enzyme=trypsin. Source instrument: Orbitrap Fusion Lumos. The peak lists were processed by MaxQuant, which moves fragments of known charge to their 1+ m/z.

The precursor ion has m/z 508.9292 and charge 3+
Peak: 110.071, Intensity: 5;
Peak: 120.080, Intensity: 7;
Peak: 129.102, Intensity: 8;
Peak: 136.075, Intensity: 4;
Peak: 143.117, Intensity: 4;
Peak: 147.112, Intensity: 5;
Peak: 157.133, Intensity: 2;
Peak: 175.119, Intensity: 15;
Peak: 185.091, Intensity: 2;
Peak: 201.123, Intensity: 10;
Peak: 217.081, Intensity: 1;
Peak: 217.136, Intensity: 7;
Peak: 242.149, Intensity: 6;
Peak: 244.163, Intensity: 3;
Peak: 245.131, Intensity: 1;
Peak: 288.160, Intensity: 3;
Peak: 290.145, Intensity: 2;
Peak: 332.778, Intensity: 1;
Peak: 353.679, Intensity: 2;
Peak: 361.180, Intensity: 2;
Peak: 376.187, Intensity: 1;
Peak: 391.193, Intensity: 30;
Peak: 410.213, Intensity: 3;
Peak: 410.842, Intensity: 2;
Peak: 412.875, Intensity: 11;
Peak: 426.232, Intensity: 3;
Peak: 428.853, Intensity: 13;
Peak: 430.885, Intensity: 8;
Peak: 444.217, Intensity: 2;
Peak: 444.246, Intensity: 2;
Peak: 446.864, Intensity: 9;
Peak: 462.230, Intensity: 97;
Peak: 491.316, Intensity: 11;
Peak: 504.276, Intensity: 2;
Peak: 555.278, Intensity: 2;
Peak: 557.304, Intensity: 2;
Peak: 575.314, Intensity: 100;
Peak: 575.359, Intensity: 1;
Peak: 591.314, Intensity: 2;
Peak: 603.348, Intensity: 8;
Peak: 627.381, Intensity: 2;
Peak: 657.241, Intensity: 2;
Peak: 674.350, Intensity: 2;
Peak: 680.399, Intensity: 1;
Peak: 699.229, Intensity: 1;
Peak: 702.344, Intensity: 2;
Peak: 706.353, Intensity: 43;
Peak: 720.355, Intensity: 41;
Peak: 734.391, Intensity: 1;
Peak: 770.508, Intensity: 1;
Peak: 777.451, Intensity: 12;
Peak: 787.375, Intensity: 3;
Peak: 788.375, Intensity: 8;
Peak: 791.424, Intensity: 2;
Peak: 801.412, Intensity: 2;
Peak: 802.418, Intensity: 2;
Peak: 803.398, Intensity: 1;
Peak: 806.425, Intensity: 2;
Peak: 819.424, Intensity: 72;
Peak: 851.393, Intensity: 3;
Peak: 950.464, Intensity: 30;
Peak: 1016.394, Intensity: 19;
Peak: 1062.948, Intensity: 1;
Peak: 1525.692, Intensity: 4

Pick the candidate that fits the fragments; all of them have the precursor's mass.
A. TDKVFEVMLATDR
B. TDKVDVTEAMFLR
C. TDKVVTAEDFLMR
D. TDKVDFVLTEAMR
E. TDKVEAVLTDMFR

Chosen: A (TDKVFEVMLATDR). b and y ion matches: 15 for A, 3 for B, 3 for C, 6 for D and 3 for E.

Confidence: 99%
Annotation: 175.119 = y1, 290.145 = y2, 391.193 = y3, 462.230 = y4, 575.314 = y5, 288.160 = y5++, 706.353 = y6, 353.679 = y6++, 217.081 = b2, 444.246 = b4, 591.314 = b5, 720.355 = b6, 819.424 = b7, 410.213 = b7++, 950.464 = b8, 444.217 = y4-H2O, 557.304 = y5-H2O, 426.232 = b4-H2O, 702.344 = b6-H2O, 801.412 = b7-H2O, 791.424 = a7, 217.136 = int ML-CO, 245.131 = int ML, 376.187 = int VFE, 120.080 = immonium F